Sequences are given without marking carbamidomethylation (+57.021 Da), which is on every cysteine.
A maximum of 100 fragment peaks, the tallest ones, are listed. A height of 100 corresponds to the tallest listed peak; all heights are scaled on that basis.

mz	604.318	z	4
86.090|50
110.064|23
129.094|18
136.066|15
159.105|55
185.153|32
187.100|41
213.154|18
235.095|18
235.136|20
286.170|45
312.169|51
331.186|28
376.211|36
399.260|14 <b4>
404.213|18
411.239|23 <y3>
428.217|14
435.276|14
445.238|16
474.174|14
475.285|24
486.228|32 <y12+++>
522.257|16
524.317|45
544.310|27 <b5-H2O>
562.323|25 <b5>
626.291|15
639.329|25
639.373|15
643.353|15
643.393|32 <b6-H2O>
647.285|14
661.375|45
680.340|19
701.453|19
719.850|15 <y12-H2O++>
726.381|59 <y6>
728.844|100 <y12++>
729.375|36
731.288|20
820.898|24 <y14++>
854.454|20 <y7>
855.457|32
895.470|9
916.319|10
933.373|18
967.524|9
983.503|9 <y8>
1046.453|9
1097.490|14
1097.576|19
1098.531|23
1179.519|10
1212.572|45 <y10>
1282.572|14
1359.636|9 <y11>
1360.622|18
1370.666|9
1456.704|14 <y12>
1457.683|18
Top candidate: SVVLYVILAPFDNEQSDLVHR
Assignment confidence: 0.99
Calculated mass: 2413.2642 Da | Matched intensity: 30% | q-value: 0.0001 | From protein: 26S proteasome non-ATPase regulatory subunit 12 (PSMD12, O00232) | Organism: Homo sapiens | Neutral mass: 2413.243 Da

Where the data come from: Organism of origin: Homo sapiens. The sample: strain: induced pluripotent stem cell line 606A1, passage 46; material: cell lysate. Enzymatic digestion was performed using trypsin. Data were collected on TripleTOF 5600.